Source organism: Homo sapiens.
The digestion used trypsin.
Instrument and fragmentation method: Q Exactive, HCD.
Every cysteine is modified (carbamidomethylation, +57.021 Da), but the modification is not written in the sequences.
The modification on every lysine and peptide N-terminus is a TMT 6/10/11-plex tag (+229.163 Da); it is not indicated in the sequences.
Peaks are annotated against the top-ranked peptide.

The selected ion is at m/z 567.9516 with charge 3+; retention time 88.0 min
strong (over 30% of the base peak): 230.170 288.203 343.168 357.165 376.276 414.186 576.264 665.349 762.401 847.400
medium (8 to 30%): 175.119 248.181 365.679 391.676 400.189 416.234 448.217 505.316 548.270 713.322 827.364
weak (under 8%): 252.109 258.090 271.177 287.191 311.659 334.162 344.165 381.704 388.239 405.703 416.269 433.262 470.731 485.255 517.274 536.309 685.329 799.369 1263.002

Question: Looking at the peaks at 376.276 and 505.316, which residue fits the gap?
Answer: The gap amounts to 129.040; the matching residue is glutamate (E) at residue mass 129.043.

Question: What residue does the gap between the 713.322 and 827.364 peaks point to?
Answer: The gap equals 114.042 and corresponds to asparagine (N), which has a residue mass of 114.043.

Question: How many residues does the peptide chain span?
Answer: Peptide length = 10 residues.

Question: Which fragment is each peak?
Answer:
230.17,intact tag
252.11,internal HN
258.09,internal PC
287.19,b1
357.17,b4^2
376.28,y1
381.70,y4^2
388.24,a2
414.19,b5^2
416.23,b2
470.73,b6^2
505.32,y2
548.27,a3
576.26,b3
665.35,y3
685.33,a4
713.32,b4
762.40,y4
799.37,a5
827.36,b5

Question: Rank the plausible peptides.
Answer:
#1 GECHNIPCEK, probability 0.99